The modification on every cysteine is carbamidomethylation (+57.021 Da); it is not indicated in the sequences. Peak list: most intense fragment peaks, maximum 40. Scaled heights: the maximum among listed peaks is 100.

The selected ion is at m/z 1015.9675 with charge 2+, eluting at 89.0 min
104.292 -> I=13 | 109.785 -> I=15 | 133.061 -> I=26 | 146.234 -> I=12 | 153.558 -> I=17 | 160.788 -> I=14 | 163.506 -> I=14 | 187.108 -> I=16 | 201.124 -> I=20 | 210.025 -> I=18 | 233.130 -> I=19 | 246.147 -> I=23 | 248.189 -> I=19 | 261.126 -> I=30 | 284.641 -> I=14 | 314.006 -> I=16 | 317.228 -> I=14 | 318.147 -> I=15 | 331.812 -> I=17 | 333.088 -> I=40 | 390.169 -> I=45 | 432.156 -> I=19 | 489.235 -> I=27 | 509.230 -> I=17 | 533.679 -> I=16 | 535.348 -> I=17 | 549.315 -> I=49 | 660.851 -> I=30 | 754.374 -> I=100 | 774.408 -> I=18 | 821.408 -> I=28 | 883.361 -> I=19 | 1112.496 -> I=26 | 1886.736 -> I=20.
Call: GCDVFLVQPTCPPANENL [0.85]
Elemental formula: C87H135N23O29S2; Theoretical neutral mass: 2029.9237 Da; Mass error: -1.6 ppm; Cleavages seen: 6 of 17; Precursor neutral mass: 2029.920 Da; Residues whose order the peaks leave open: G1-D3, F5-Q8, P9-C11, P12-A14, N15-E16, N17-L18
Assigned peaks:
104.292 -> I=13 none | 109.785 -> I=15 none | 133.061 -> I=26 none | 146.234 -> I=12 none | 153.558 -> I=17 none | 160.788 -> I=14 none | 163.506 -> I=14 none | 187.108 -> I=16 none | 201.124 -> I=20 none | 210.025 -> I=18 none | 233.130 -> I=19 none | 246.147 -> I=23 y2 | 248.189 -> I=19 none | 261.126 -> I=30 none | 284.641 -> I=14 none | 314.006 -> I=16 none | 317.228 -> I=14 none | 318.147 -> I=15 none | 331.812 -> I=17 none | 333.088 -> I=40 b3 | 390.169 -> I=45 none | 432.156 -> I=19 b4 | 489.235 -> I=27 y4 | 509.230 -> I=17 none | 533.679 -> I=16 none | 535.348 -> I=17 none | 549.315 -> I=49 none | 660.851 -> I=30 none | 754.374 -> I=100 y7 | 774.408 -> I=18 none | 821.408 -> I=28 none | 883.361 -> I=19 none | 1112.496 -> I=26 y10 | 1886.736 -> I=20 none.

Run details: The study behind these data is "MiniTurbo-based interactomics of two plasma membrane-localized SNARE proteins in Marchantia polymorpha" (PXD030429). In terms of species, the sample is from Marchantia polymorpha. The protease used was trypsin. Measured on Q Exactive (HCD).